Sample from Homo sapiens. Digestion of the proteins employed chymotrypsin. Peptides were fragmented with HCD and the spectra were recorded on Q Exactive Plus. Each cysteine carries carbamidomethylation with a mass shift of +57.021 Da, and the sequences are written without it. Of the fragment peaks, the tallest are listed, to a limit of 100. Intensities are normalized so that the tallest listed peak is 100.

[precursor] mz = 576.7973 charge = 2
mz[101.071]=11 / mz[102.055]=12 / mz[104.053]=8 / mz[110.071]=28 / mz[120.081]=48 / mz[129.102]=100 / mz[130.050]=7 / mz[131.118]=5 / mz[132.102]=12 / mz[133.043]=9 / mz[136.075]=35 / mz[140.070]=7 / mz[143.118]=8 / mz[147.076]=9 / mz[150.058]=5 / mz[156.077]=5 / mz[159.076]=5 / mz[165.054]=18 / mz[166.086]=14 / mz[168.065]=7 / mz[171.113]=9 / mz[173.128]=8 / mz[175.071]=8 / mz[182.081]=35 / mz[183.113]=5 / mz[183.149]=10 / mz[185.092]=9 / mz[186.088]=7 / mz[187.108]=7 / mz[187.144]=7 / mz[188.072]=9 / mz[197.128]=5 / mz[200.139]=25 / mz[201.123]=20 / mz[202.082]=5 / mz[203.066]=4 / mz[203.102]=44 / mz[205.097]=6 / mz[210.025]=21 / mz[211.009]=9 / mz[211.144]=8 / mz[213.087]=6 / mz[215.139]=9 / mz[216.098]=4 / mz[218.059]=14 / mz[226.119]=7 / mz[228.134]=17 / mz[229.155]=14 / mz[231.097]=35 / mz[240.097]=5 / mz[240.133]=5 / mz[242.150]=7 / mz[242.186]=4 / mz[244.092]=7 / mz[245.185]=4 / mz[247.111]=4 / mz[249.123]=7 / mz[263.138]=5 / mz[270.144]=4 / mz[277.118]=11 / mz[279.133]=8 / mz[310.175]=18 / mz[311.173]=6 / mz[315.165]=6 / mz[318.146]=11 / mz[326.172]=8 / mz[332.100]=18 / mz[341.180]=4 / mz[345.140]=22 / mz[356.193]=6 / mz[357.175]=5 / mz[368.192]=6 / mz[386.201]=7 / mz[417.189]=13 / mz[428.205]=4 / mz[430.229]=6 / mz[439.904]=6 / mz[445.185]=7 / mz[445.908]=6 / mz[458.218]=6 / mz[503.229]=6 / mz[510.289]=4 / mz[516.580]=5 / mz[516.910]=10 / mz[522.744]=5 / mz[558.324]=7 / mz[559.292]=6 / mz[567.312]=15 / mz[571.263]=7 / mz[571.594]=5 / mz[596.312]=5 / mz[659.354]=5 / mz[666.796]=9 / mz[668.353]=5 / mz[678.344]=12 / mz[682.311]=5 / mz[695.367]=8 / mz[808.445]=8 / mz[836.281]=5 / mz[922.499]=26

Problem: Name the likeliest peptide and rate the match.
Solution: TENIQGSIKY, probability 99%

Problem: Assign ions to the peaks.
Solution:
| m/z | ion |
|---|---|
| 182.081 | y1 |
| 310.175 | y2 |
| 510.289 | y4 |
| 567.312 | y5 |
| 695.367 | y6 |
| 808.445 | y7 |
| 922.499 | y8 |
| 231.097 | b2 |
| 345.140 | b3 |
| 458.218 | b4 |
| 678.344 | y6-NH3 |
| 213.087 | b2-H2O |
| 203.102 | a2 |
| 430.229 | a4 |
| 356.193 | NIQ internal |
| 357.175 | ENI internal |
| 386.201 | IQGS internal |
| 101.071 | Imm-Q |
| 102.055 | Imm-E |
| 136.075 | Imm-Y |

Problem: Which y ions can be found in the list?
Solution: y1, y2, y4, y5, y6, y7 and y8.

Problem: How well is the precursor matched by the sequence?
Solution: Theoretical m/z = 576.7984, thus error = -1.9 ppm.

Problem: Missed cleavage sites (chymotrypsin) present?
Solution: Missed cleavages: none.

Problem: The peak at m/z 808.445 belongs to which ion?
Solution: m/z 808.445 is due to y7, that is, the last 7 residues (IQGSIKY), charge 1+.